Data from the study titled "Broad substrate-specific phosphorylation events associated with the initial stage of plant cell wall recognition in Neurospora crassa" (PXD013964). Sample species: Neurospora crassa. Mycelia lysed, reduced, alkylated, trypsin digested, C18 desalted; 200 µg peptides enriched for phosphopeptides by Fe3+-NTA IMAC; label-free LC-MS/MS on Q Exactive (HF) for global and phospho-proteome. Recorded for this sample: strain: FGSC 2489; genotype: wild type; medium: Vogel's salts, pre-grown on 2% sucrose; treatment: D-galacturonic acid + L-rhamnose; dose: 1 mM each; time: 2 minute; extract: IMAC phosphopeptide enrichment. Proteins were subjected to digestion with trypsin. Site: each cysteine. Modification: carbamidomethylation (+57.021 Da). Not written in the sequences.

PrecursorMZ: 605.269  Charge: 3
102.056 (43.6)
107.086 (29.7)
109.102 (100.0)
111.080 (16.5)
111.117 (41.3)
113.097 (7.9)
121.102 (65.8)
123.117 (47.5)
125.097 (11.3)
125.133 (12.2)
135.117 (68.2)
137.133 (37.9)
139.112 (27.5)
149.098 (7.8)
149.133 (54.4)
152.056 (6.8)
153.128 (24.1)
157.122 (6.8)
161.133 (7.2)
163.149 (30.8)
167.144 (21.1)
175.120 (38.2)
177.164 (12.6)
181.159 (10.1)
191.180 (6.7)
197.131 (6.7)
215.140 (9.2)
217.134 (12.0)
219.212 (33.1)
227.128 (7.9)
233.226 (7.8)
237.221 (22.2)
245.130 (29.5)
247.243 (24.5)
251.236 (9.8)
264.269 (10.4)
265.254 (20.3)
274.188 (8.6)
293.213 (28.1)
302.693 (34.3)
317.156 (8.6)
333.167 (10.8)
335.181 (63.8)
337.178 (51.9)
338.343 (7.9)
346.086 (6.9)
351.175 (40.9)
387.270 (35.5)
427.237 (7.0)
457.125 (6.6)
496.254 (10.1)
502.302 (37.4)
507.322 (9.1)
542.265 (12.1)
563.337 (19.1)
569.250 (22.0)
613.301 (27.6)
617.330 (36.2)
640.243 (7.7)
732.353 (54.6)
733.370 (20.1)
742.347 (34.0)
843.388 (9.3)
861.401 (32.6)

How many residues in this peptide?
Residues: 15.

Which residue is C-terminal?
Arginine (R).

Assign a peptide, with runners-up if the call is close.
PFLS(ph)DAELEDDDLVR 0.99

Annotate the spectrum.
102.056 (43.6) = immonium E
107.086 (29.7) = none
109.102 (100.0) = none
111.080 (16.5) = none
111.117 (41.3) = none
113.097 (7.9) = none
121.102 (65.8) = none
123.117 (47.5) = none
125.097 (11.3) = none
125.133 (12.2) = none
135.117 (68.2) = none
137.133 (37.9) = none
139.112 (27.5) = none
149.098 (7.8) = none
149.133 (54.4) = none
152.056 (6.8) = none
153.128 (24.1) = none
157.122 (6.8) = none
161.133 (7.2) = none
163.149 (30.8) = none
167.144 (21.1) = none
175.120 (38.2) = y1
177.164 (12.6) = none
181.159 (10.1) = none
191.180 (6.7) = none
197.131 (6.7) = none
215.140 (9.2) = none
217.134 (12.0) = a2
219.212 (33.1) = none
227.128 (7.9) = none
233.226 (7.8) = none
237.221 (22.2) = none
245.130 (29.5) = b2
247.243 (24.5) = none
251.236 (9.8) = none
264.269 (10.4) = none
265.254 (20.3) = none
274.188 (8.6) = y2
293.213 (28.1) = none
302.693 (34.3) = none
317.156 (8.6) = none
333.167 (10.8) = none
335.181 (63.8) = none
337.178 (51.9) = none
338.343 (7.9) = none
346.086 (6.9) = none
351.175 (40.9) = none
387.270 (35.5) = y3
427.237 (7.0) = b4-H3PO4
457.125 (6.6) = none
496.254 (10.1) = none
502.302 (37.4) = y4
507.322 (9.1) = none
542.265 (12.1) = b5-H3PO4
563.337 (19.1) = none
569.250 (22.0) = none
613.301 (27.6) = b6-H3PO4
617.330 (36.2) = y5
640.243 (7.7) = b5
732.353 (54.6) = y6
733.370 (20.1) = none
742.347 (34.0) = b7-H3PO4
843.388 (9.3) = y7-H2O
861.401 (32.6) = y7

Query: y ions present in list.
y1, y2, y3, y4, y5, y6 and y7.

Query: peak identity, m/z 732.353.
m/z 732.353 is due to y6, that is, the last 6 residues (DDDLVR), charge 1+.

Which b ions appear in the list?
b2 and b5.

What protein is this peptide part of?
Chromo domain-containing protein (NCU08362, V5IQU3), residues 2 to 16.